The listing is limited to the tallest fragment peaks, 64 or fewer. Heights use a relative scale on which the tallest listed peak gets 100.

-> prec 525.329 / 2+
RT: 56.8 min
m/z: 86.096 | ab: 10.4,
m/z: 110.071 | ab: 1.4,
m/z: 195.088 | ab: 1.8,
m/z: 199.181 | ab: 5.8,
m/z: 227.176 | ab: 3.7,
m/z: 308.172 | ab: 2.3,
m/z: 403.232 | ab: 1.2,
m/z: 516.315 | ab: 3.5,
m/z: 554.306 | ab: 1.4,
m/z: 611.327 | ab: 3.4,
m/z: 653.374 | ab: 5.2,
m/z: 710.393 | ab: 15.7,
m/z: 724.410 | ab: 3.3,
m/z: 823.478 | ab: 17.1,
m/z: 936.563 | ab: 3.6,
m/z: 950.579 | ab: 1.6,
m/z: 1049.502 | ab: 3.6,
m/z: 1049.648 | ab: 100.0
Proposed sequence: LLIGHLERV
Confidence: firm
Other contenders: n/a
Modifications: none; Molecular formula: C48H84N14O12; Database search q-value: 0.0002; Taxon: Homo sapiens; Measured neutral mass: 1048.643 Da
Peak identities: {"86.10": "immonium L/I", "110.07": "immonium H", "199.18": "a2", "227.18": "b2", "308.17": "internal IGH", "403.23": "y3", "516.32": "y4", "653.37": "y5", "710.39": "y6", "823.48": "y7", "936.56": "y8", "1049.65": "precursor"}

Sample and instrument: The analysed material came from Homo sapiens. Experimental condition: run type: fraction series; strain: SK-N-MC expressing HLA-A*02:01; material: cells; health: Ewing sarcoma; treatment: untreated; extract: HLA class I peptides (bb7.2 immunoprecipitation); fraction: 4. The analysis was done without digesting the sample with a protease. The instrument was Orbitrap Fusion.